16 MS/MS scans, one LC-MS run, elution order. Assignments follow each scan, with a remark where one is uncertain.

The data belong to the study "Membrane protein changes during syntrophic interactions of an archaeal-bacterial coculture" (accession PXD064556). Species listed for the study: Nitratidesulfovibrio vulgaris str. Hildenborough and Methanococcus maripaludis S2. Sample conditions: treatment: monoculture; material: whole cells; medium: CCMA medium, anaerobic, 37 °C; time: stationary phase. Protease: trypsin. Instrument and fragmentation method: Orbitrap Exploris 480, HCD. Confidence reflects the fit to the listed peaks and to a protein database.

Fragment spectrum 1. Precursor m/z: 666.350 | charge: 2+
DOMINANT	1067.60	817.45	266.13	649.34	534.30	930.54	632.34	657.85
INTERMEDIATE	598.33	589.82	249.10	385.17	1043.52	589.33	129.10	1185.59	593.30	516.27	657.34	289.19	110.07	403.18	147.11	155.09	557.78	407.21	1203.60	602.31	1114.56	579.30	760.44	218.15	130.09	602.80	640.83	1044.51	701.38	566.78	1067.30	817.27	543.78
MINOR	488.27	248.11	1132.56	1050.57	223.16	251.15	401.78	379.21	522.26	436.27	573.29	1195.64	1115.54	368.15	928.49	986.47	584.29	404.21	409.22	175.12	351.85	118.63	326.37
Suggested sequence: KAGAERVSEDAAK [0.99]
Elemental formula: C54H94N18O21
Share of listed intensity explained: 21%
Backbone bonds with an ion: 6 of 12
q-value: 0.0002
Order taken from the database: G3-E9
Matched peaks:
y1-H2O: 129.10
y1-NH3: 130.09
y1: 147.11
y2: 218.15
y3: 289.19
y4: 404.21
b10 2+: 522.26
b11 2+: 557.78
y11 2+: 566.78
b12-H2O 2+: 584.29
b12 2+: 593.30
y12 2+: 602.31
prec-H2O 2+: 657.34
b9: 928.49
y9-H2O: 986.47
b10: 1043.52
b11: 1114.56
y11-NH3: 1115.54
y11: 1132.56
b12: 1185.59
y12: 1203.60
Further peaks fit a co-eluting peptide: HQHIGKPSSVSR (2+), giving y1 175.12, b2 266.13, b3 403.18, b4 516.27, b5 573.29, y6 632.34, b6 701.38, y7 760.44, y8 817.45, y9 930.54, y10 1067.60

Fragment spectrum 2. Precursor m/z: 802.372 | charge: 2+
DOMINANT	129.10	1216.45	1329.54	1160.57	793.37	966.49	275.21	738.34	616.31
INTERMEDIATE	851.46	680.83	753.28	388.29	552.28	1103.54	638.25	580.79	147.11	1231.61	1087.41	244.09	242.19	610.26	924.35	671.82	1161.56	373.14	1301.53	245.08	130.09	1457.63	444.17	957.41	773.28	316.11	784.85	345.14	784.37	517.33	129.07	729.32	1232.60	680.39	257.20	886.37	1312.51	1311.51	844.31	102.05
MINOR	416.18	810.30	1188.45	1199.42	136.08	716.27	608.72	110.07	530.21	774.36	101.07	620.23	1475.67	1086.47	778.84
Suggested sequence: GADEAGHDGNYELKK [0.99]
Elemental formula: C67H102N20O26
Share of listed intensity explained: 91%
Backbone bonds with an ion: 13 of 14
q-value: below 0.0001
Order taken from the database: G1-A2
Matched peaks:
a2: 101.07
Imm-E: 102.05
Imm-H: 110.07
b2: 129.07
y1-H2O: 129.10
y1-NH3: 130.09
Imm-Y: 136.08
y1: 147.11
int(LK): 242.19
b3: 244.09
int(DE): 245.08
y2-H2O: 257.20
y2: 275.21
int(ADE): 316.11
a4: 345.14
b4: 373.14
y3: 388.29
a5: 416.18
b5: 444.17
y4: 517.33
y9 2+: 552.28
y10 2+: 580.79
b12 2+: 608.72
a7: 610.26
y11 2+: 616.31
b7: 638.25
y12-H2O 2+: 671.82
y5: 680.39
y12 2+: 680.83
b14 2+: 729.32
y13 2+: 738.34
b8: 753.28
prec-H2O 2+: 793.37
b9: 810.30
y7: 851.46
b10: 924.35
y8: 966.49
b11: 1087.41
y9: 1103.54
y10: 1160.57
b12-NH3: 1199.42
b12: 1216.45
y11: 1231.61
b13-H2O: 1311.51
b13-NH3: 1312.51
b13: 1329.54
b14: 1457.63
y13: 1475.67

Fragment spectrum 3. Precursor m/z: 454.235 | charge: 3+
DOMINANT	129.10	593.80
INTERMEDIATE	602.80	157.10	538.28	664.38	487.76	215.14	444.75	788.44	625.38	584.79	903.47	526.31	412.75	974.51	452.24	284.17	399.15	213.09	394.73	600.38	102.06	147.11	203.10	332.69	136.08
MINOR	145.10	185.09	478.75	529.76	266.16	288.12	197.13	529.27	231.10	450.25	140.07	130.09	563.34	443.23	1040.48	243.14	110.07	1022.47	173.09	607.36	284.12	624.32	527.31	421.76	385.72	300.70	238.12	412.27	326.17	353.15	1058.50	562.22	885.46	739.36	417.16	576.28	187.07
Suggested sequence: GVETADYVNKHK [0.99]
Elemental formula: C59H93N17O20
Share of listed intensity explained: 72%
Backbone bonds with an ion: 10 of 11
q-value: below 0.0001
Order taken from the database: G1-V2
Matched peaks:
Imm-E: 102.06
Imm-H: 110.07
a2: 129.10
y1-NH3: 130.09
Imm-Y: 136.08
int(TA-CO): 145.10
y1: 147.11
b2: 157.10
int(TA): 173.09
int(AD): 187.07
int(ET-CO): 203.10
int(ET-H2O): 213.09
int(ET): 231.10
y2-H2O: 266.16
y2: 284.17
int(TAD): 288.12
y6 2+: 394.73
y3: 412.27
int(ETAD): 417.16
y7-H2O 2+: 443.23
y7 2+: 452.24
y8-H2O 2+: 478.75
y8 2+: 487.76
y4: 526.31
y9-H2O 2+: 529.27
y9-NH3 2+: 529.76
y9 2+: 538.28
y10-H2O 2+: 593.80
y10 2+: 602.80
y5: 625.38
y6: 788.44
y7-H2O: 885.46
y7: 903.47
y8: 974.51

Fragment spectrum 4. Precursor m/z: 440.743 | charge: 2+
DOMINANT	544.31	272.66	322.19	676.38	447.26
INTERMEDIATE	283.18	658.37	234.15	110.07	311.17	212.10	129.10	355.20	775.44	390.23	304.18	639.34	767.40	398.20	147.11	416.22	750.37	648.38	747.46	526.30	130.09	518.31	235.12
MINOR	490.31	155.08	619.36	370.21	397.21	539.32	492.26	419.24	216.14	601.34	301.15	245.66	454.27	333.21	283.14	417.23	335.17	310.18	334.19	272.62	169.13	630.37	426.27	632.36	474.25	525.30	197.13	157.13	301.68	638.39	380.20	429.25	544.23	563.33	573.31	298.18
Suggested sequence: IQEISYK [0.90]
Elemental formula: C40H65N9O13
Share of listed intensity explained: 9%
Backbone bonds with an ion: 5 of 6
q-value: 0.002
Order taken from the database: E3-I4
Matched peaks:
y1-H2O: 129.10
y1-NH3: 130.09
y1: 147.11
y2: 310.18
y3: 397.21
y5: 639.34
y6-NH3: 750.37
y6: 767.40
Further peaks fit a co-eluting peptide: AIHPVTGVPGGVSK (3+), giving y2 234.15, b3 322.19, y3 333.21, y4 390.23, y5 447.26, b5 518.31, y6 544.31, b6 619.36, b7 676.38, b8 775.44

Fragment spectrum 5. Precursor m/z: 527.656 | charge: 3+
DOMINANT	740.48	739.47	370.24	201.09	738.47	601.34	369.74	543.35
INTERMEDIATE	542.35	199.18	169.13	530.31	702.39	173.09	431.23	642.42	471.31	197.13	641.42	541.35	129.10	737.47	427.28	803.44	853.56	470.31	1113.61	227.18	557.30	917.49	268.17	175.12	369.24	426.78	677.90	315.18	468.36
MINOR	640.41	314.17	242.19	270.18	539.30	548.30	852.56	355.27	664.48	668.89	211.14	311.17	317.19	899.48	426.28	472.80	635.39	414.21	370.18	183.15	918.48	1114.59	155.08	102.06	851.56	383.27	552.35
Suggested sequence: IIKLPVNTTAVNAAR [0.99]
Elemental formula: C70H125N21O20
Share of listed intensity explained: 25%
Backbone bonds with an ion: 11 of 14
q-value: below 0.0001
Order taken from the database: P5-V6
Matched peaks:
b3-H2O 2+: 169.13
y1: 175.12
a2: 199.18
b2: 227.18
int(PVN): 311.17
y3: 317.19
b3: 355.27
y4-NH3: 414.21
y4: 431.23
b4: 468.36
y5: 530.31
y11-H2O 2+: 548.30
y11 2+: 557.30
y6: 601.34
b6: 664.48
y13-H2O 2+: 668.89
y13 2+: 677.90
y7: 702.39
y8: 803.44
y9-H2O: 899.48
y9: 917.49
y11: 1113.61

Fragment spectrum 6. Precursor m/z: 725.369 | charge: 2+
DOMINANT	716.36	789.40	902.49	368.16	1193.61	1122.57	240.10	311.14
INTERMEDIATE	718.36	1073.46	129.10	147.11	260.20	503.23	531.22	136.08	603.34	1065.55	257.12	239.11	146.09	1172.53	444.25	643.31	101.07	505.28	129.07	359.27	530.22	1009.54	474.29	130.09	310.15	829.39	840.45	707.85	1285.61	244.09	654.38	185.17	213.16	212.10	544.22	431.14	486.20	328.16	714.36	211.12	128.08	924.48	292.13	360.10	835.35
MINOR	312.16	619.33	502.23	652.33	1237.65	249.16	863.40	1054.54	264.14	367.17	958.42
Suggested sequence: QQAGYLADEDVLK [0.99]
Elemental formula: C63H100N16O23
Share of listed intensity explained: 80%
Backbone bonds with an ion: 11 of 12
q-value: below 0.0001
Order taken from the database: none
Matched peaks:
a1: 101.07
int(AG): 129.07
y1-H2O: 129.10
y1-NH3: 130.09
Imm-Y: 136.08
y1: 147.11
int(VL-CO): 185.17
int(VL): 213.16
b2-H2O: 239.11
b2-NH3: 240.10
b2: 257.12
y2: 260.20
int(AGY): 292.13
b3-H2O: 310.15
b3-NH3: 311.14
b3: 328.16
y3: 359.27
int(DED): 360.10
b4-H2O: 367.17
b4-NH3: 368.16
int(ADED): 431.14
y4: 474.29
b5-NH3: 531.22
y5: 603.34
y12-H2O 2+: 652.33
b7-H2O: 714.36
prec-H2O 2+: 716.36
y6: 718.36
y7: 789.40
b8-H2O: 829.39
y8: 902.49
b9-H2O: 958.42
y9: 1065.55
b10-H2O: 1073.46
y10: 1122.57
b11-H2O: 1172.53
y11: 1193.61
b12-H2O: 1285.61
Further peaks fit a co-eluting peptide: DQVGKPLDAPVDVGEPIPEAK (3+), giving b2 244.09, y4 444.25, y6 654.38, y8 840.45, b9 924.48, y10 1054.54

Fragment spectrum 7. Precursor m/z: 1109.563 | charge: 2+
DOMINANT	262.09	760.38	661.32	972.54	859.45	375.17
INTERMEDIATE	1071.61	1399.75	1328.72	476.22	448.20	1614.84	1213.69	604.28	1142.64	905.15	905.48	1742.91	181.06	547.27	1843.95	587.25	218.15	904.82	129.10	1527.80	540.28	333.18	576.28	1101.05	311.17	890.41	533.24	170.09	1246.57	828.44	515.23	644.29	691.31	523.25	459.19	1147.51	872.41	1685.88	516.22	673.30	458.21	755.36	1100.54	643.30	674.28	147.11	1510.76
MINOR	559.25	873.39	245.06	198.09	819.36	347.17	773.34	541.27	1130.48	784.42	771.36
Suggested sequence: NM[Oxidation]ITGASQADAAVLVVNVDDAK [0.99]
Elemental formula: C92H156N26O35S
Share of listed intensity explained: 86%
Backbone bonds with an ion: 20 of 21
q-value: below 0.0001
Order taken from the database: N1-M2
Matched peaks:
y1-H2O: 129.10
y1: 147.11
b2-CH4SO: 198.09
y2: 218.15
b2-NH3: 245.06
b2: 262.09
b3-CH4SO: 311.17
y3: 333.18
a3: 347.17
b3: 375.17
y4: 448.20
b4-H2O: 458.21
b4-NH3: 459.19
b4: 476.22
b5-H2O: 515.23
b5: 533.24
b6-CH4SO: 540.28
y5: 547.27
a6: 576.28
b6-NH3: 587.25
b6: 604.28
y6-H2O: 643.30
y6-NH3: 644.29
y6: 661.32
b7-H2O: 673.30
b7-NH3: 674.28
b7: 691.31
y7: 760.38
b8: 819.36
y8: 859.45
b9: 890.41
y9: 972.54
y10: 1071.61
prec-NH3 2+: 1101.05
b12-NH3: 1130.48
y11: 1142.64
b12: 1147.51
y12: 1213.69
b13: 1246.57
y13: 1328.72
y14: 1399.75
y15: 1527.80
y16: 1614.84
y17: 1685.88
y18: 1742.91
y19: 1843.95

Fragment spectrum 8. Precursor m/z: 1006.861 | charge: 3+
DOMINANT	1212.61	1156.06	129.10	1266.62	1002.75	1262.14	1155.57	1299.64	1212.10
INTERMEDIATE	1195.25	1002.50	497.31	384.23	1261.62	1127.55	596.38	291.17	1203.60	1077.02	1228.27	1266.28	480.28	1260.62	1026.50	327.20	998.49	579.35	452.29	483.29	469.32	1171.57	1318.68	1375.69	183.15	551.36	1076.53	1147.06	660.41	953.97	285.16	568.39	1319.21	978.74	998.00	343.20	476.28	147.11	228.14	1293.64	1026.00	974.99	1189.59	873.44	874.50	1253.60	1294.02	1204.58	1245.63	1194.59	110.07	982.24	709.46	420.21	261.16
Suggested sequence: LGVNLVIGTTGFTPEQRAEMEDAISKNK [0.90]
Elemental formula: C130H216N36O44S
Share of listed intensity explained: 45%
Backbone bonds with an ion: 11 of 27
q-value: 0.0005
Order taken from the database: L1-N4, G8-T9, G11-T13, P14-D22, A23-I24, S25-K26
Matched peaks:
y1-H2O: 129.10
y1: 147.11
y2: 261.16
int(VNL): 327.20
b4: 384.23
a5: 469.32
y4: 476.28
b5-NH3: 480.28
b5: 497.31
a6: 568.39
b6-NH3: 579.35
b6: 596.38
y6: 660.41
b7: 709.46
y15 2+: 873.44
y18 2+: 1026.00
y18 2+ 13C: 1026.50
y19 2+: 1076.53
y19 2+ 13C: 1077.02
y21-NH3 2+: 1147.06
y21 2+: 1155.57
y21 2+ 13C: 1156.06
b22-NH3 2+: 1171.57
y22-NH3 2+: 1203.60
y22 2+: 1212.10
y23 2+: 1261.62

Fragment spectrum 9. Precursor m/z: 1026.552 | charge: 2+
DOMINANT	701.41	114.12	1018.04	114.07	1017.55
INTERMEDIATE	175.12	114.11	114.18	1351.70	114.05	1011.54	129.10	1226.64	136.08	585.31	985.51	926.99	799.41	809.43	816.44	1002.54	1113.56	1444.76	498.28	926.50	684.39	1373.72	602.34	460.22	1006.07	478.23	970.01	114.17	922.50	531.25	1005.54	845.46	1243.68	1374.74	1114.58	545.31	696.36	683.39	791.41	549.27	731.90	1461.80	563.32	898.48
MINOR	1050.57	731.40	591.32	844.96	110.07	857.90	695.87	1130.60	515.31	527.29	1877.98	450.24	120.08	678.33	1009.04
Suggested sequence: ISYGGIAFLQSVDVSPSRR [0.99]
Elemental formula: C91H146N26O28
Share of listed intensity explained: 64%
Backbone bonds with an ion: 14 of 18
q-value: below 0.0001
Order taken from the database: S11-V12, P16-R18
Matched peaks:
Imm-F: 120.08
Imm-Y: 136.08
y1: 175.12
a5: 450.24
b5-H2O: 460.22
b5: 478.23
y4-NH3: 498.28
y4: 515.31
a6: 563.32
y5-NH3: 585.31
b6: 591.32
y5: 602.34
y6-H2O: 683.39
y6-NH3: 684.39
y12 2+: 695.87
y6: 701.41
y13 2+: 731.40
y13 2+ 13C: 731.90
b8-H2O: 791.41
y7-NH3: 799.41
b8: 809.43
y7: 816.44
y16 2+: 844.96
y16 2+ 13C: 845.46
y8-NH3: 898.48
b9: 922.50
y17 2+: 926.50
y18 2+: 970.01
y9-NH3: 985.51
y9: 1002.54
prec-H2O 2+: 1017.55
prec-NH3 2+: 1018.04
b10: 1050.57
y10-NH3: 1113.56
y10: 1130.60
y11-NH3: 1226.64
y11: 1243.68
b13: 1351.70
y12-NH3: 1373.72
y13-NH3: 1444.76
y13: 1461.80
b18: 1877.98

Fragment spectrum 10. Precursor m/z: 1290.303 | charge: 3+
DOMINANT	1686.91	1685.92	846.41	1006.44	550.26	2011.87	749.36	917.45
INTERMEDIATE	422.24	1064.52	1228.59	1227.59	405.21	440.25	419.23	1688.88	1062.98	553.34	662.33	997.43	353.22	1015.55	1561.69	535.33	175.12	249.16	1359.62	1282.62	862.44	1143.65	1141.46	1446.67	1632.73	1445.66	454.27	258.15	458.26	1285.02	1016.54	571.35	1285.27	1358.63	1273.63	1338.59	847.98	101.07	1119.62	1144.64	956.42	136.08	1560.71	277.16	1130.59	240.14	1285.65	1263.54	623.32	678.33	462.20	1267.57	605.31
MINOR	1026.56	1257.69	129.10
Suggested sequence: FGVRDAVAQAKPVLLEPMQSVYINTPQDYMGDGMK [0.60]; none of these [0.40]
Matched peaks:
Imm-Q: 101.07
y1-H2O: 129.10
Imm-Y: 136.08
b16 2+: 847.98
b10: 1015.55
y10: 1141.46
y14: 1632.73

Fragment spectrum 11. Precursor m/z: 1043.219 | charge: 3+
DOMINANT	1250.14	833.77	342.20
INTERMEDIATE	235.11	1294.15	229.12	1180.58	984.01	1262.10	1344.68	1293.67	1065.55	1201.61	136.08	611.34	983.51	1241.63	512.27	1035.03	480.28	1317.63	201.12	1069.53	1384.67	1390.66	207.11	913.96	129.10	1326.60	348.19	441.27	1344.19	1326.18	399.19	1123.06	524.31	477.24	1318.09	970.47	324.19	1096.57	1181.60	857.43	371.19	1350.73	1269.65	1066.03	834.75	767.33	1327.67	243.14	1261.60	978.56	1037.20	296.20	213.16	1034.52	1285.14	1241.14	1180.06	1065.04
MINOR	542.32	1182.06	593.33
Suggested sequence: EVIVTSPPNGTEGNPATLVASDIAKADGIYK [0.90]
Elemental formula: C137H223N35O48
Share of listed intensity explained: 42%
Backbone bonds with an ion: 9 of 30
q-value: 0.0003
Order taken from the database: E1-V2, P8-L18, V19-D22, I23-D27, G28-K31
Matched peaks:
y1-H2O: 129.10
Imm-Y: 136.08
a2: 201.12
int(VI): 213.16
b2: 229.12
b3-H2O: 324.19
b3: 342.20
b4: 441.27
y4: 480.28
b5-H2O: 524.31
b5: 542.32
b6-H2O: 611.34
y9: 978.56
y24 2+: 1201.61
y25-H2O 2+: 1241.14
y25-NH3 2+: 1241.63
y25 2+: 1250.14
y26-NH3 2+: 1285.14
y27 2+: 1344.19
b28-NH3 2+: 1344.68
y13: 1350.73

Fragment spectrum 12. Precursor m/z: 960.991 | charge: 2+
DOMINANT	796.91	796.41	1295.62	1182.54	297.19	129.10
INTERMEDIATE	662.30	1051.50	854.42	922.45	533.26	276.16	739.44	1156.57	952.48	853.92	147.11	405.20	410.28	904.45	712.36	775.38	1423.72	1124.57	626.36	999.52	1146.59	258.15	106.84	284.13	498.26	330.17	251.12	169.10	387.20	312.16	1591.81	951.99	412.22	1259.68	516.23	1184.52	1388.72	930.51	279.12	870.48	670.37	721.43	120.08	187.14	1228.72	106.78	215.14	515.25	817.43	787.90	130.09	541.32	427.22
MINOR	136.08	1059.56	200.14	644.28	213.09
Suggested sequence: ITDPAKLMEFIEQEEK [0.99]
Elemental formula: C85H137N19O29S
Share of listed intensity explained: 87%
Backbone bonds with an ion: 15 of 15
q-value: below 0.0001
Order taken from the database: none
Matched peaks:
Imm-F: 120.08
y1-H2O: 129.10
y1-NH3: 130.09
y1: 147.11
int(PA): 169.10
a2: 187.14
int(AK): 200.14
int(DP): 213.09
b2: 215.14
y2-H2O: 258.15
y2: 276.16
int(DPA): 284.13
int(PAK): 297.19
b3-H2O: 312.16
b3: 330.17
y3: 405.20
int(PAKL): 410.28
int(DPAK): 412.22
b4: 427.22
b5: 498.26
y4-H2O: 515.25
y4-NH3: 516.23
y4: 533.26
b6: 626.36
y5: 662.30
y11 2+: 712.36
b7-H2O: 721.43
b7: 739.44
y6: 775.38
y13-NH3 2+: 787.90
y13 2+: 796.41
y13 2+ 13C: 796.91
y14 2+: 853.92
y14 2+ 13C: 854.42
b8: 870.48
y15 2+: 904.45
y7: 922.45
prec-H2O 2+: 951.99
prec-NH3 2+: 952.48
b9: 999.52
y8: 1051.50
b10: 1146.59
y9: 1182.54
b11: 1259.68
y10: 1295.62
b12: 1388.72
y11: 1423.72
y13: 1591.81

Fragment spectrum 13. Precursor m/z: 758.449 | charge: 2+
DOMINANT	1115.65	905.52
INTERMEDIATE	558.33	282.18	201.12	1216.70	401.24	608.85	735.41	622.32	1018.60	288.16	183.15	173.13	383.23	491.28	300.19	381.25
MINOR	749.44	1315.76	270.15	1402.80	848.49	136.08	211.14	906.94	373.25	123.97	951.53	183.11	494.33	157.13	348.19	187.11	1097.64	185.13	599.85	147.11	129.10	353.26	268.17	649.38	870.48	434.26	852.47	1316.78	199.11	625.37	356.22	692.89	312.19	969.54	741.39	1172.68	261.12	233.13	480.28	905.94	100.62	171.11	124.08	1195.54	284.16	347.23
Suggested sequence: ISVTPIGLIMGSTVK [0.99]
Elemental formula: C68H122N16O20S
Share of listed intensity explained: 90%
Backbone bonds with an ion: 13 of 14
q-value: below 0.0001
Order taken from the database: T13-V14
Matched peaks:
y1-H2O: 129.10
y1: 147.11
int(IG): 171.11
a2: 173.13
b2-H2O: 183.11
int(PI-CO): 183.15
int(SV): 187.11
int(TP): 199.11
b2: 201.12
int(PI): 211.14
int(PIG): 268.17
int(SVT-H2O): 270.15
b3-H2O: 282.18
int(SVT): 288.16
b3: 300.19
int(TPI): 312.19
y3: 347.23
a4: 373.25
int(PIGL): 381.25
b4-H2O: 383.23
b4: 401.24
y4: 434.26
b5-H2O: 480.28
y5: 491.28
int(PIGLI): 494.33
y11 2+: 558.33
y12-H2O 2+: 599.85
y12 2+: 608.85
y6: 622.32
int(PIGLIM): 625.37
y13-H2O 2+: 649.38
y14-H2O 2+: 692.89
y7: 735.41
prec-H2O 2+: 749.44
y8: 848.49
y9: 905.52
y10: 1018.60
y11-H2O: 1097.64
y11: 1115.65
y12: 1216.70
y13: 1315.76
y14: 1402.80

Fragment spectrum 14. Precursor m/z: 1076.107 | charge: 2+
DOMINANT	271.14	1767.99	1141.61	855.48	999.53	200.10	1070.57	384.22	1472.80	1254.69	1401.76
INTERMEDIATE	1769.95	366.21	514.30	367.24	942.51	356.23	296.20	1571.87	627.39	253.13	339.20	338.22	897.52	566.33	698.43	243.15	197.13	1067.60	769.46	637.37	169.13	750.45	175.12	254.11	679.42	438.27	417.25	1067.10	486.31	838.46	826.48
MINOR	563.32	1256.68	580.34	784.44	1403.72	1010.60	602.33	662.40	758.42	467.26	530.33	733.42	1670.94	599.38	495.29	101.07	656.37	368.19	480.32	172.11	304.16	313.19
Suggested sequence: QAAIPVVAFIAAGSPPMILER [0.98]
Elemental formula: C99H163N25O26S
Share of listed intensity explained: 84%
Backbone bonds with an ion: 18 of 20
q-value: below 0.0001
Order taken from the database: Q1-A2, P16-M17
Matched peaks:
a1: 101.07
int(PV-CO): 169.13
a2: 172.11
y1: 175.12
int(PV): 197.13
b2: 200.10
a3: 243.15
b3-H2O: 253.13
b3-NH3: 254.11
b3: 271.14
int(PVV): 296.20
y2: 304.16
int(IAAG): 313.19
a4: 356.23
b4-H2O: 366.21
b4: 384.22
y3: 417.25
int(PVVAF): 514.30
y4: 530.33
b6-NH3: 563.32
b6: 580.34
int(PVVAFI): 627.39
b7: 679.42
b8-NH3: 733.42
b8: 750.45
y6: 758.42
y7-NH3: 838.46
y7: 855.48
b9: 897.52
y8: 942.51
y9: 999.53
b10: 1010.60
prec-H2O 2+: 1067.10
prec-NH3 2+: 1067.60
y10: 1070.57
y11: 1141.61
y12: 1254.69
y13: 1401.76
y14: 1472.80
y15: 1571.87
y16: 1670.94
y17: 1767.99

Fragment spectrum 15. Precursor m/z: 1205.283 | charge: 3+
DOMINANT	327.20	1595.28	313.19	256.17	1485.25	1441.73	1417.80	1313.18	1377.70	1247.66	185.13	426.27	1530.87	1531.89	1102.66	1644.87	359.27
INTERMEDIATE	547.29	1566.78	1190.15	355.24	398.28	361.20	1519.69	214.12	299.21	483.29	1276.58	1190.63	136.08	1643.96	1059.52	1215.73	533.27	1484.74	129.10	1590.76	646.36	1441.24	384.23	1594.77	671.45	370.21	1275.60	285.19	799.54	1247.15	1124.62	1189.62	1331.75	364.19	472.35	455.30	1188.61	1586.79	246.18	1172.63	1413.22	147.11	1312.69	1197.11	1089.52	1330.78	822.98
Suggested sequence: IAAAVGYSGAEMDMNNFDIIISDISSEKQAILVK [0.99]
Elemental formula: C158H257N39O53S2
Share of listed intensity explained: 52%
Backbone bonds with an ion: 22 of 33
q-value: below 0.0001
Order taken from the database: I1-A2, G9-E11, M14-I19, S25-E27, Q29-A30
Matched peaks:
y1-H2O: 129.10
Imm-Y: 136.08
y1: 147.11
b2: 185.13
int(AAA): 214.12
y2: 246.18
b3: 256.17
a4: 299.21
int(QAI): 313.19
b4: 327.20
y3: 359.27
a5: 398.28
b5: 426.27
a6: 455.30
y4: 472.35
b6: 483.29
b7: 646.36
y6: 671.45
y7: 799.54
y10: 1102.66
y21 2+: 1189.62
y11: 1215.73
y22 2+: 1247.15
y22 2+ 13C: 1247.66
y23 2+: 1312.69
y12: 1330.78
y13: 1417.80
y26 2+: 1441.24
y27 2+: 1484.74
y14: 1530.87
y29 2+: 1594.77
y15: 1643.96

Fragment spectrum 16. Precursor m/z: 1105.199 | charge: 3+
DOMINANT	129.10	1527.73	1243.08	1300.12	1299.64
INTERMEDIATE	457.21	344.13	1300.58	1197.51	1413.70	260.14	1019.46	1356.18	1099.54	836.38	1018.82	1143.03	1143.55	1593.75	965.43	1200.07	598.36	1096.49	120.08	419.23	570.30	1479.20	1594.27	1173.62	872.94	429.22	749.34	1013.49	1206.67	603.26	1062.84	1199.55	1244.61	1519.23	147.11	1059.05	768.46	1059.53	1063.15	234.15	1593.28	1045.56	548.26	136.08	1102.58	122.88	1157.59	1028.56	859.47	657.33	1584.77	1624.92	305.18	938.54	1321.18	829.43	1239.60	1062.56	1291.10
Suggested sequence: KMPMDIISLEVERAFENITMESSNENASK [0.99]
Elemental formula: C139H229N37O50S3
Share of listed intensity explained: 64%
Backbone bonds with an ion: 17 of 28
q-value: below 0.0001
Order taken from the database: K1-M2, E10-I18, T19-M20, S23-N24
Matched peaks:
Imm-F: 120.08
y1-H2O: 129.10
y1: 147.11
y2: 234.15
b2: 260.14
y3: 305.18
int(PMD): 344.13
y4: 419.23
int(PMDI): 457.21
y5: 548.26
int(PMDII): 570.30
b5: 603.26
int(PMDIIS): 657.33
y7: 749.34
b7: 829.43
y8: 836.38
y9: 965.43
y27 3+: 1018.82
b18 2+: 1059.05
prec-NH3 3+: 1099.54
y20 2+: 1143.03
y11: 1197.51
y21 2+: 1199.55
b21 2+: 1239.60
y22 2+: 1243.08
y23-NH3 2+: 1291.10
y23 2+: 1299.64
y24 2+: 1356.18
y25 2+: 1413.70
y26 2+: 1479.20
y27-NH3 2+: 1519.23
y27 2+: 1527.73